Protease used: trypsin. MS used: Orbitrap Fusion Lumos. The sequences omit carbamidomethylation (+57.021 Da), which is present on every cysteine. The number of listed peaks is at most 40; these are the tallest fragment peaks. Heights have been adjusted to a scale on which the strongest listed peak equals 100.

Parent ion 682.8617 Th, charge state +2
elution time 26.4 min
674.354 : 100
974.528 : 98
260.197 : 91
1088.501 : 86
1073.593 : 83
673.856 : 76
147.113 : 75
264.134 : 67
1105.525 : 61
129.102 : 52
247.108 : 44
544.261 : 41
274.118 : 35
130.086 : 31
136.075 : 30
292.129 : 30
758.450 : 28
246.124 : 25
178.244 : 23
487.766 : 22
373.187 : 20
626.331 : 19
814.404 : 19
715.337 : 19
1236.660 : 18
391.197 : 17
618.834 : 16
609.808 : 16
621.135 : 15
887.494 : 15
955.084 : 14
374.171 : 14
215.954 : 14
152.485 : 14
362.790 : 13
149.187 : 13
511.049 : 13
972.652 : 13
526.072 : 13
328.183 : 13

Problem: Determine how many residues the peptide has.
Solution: It contains 11 residues.

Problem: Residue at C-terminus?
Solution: Lysine (K).

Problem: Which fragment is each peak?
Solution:
y1 +K 147.113
y2 +I 260.197
y6 758.450
y7 +E 887.494
y8 +S 974.528
y8 2+ 487.766
y9 +V 1073.593
y10 +Y 1236.660
y10 2+ 618.834
b2 +QY 292.129
b3 +V 391.197
b9 1105.525
b10 2+ +I 609.808
y1-H2O 129.102
y1-NH3 130.086
b2-H2O 274.118
b3-H2O 373.187
b3-NH3 374.171
b9-NH3 1088.501
b9-H2O 2+ 544.261
a2 264.134
precursor-H2O 2+ 673.856
precursor-NH3 2+ 674.354
Imm-Y 136.075

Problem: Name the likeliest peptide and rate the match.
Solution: QYVSENRIDIK
Match confidence: very high, 99%

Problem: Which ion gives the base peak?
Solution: Ion: precursor-NH3 2+. m/z: 674.354. Corresponds to the whole peptide after loss of ammonia.

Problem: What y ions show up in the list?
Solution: y1, y2, y6, y7, y8, y9 and y10.